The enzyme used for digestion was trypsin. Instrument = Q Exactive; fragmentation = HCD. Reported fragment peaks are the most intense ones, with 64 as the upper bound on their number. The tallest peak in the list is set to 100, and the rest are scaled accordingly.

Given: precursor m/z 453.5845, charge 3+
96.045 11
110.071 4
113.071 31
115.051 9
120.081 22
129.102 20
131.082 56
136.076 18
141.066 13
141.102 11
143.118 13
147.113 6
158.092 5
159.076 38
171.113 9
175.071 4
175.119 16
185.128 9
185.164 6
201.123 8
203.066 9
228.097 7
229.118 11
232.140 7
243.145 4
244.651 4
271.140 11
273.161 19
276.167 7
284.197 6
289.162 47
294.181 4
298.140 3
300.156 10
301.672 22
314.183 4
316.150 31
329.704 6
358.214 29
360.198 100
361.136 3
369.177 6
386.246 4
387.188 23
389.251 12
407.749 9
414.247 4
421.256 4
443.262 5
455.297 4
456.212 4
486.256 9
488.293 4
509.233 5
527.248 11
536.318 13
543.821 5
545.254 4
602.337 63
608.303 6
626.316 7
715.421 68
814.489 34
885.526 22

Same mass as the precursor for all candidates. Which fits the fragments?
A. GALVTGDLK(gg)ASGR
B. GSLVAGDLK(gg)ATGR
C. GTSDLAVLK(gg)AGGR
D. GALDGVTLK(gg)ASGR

Answer: C (GTSDLAVLK(gg)AGGR). Matching b and y ions: 2 for A, 2 for B, 15 for C and 2 for D.

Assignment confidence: confident
What each peak is: GG internal (115.051); a2 (131.082); b2-18 (141.066); AV-28 internal (143.118); y1-17 (158.092); b2 (159.076); AV internal (171.113); SD-28 internal (175.071); y1 (175.119); LA internal (185.128); DL-28 internal (201.123); SD internal (203.066); b3-18 (228.097); DL internal (229.118); y2 (232.140); LAV internal (284.197); y3 (289.162); SDL-18 internal (298.140); DLA internal (300.156); y5^2+ (301.672); K(gg)A internal (314.183); SDL internal (316.150); y6^2+ (358.214); y4 (360.198); b4 (361.136); SDLA internal (387.188); y7^2+ (407.749); y8^2+ (443.262); VLK(gg) internal (455.297); b5-18 (456.212); b6-18 (527.248); b6 (545.254); y5 (602.337); b7-18 (626.316); y6 (715.421); y7 (814.489); y8 (885.526)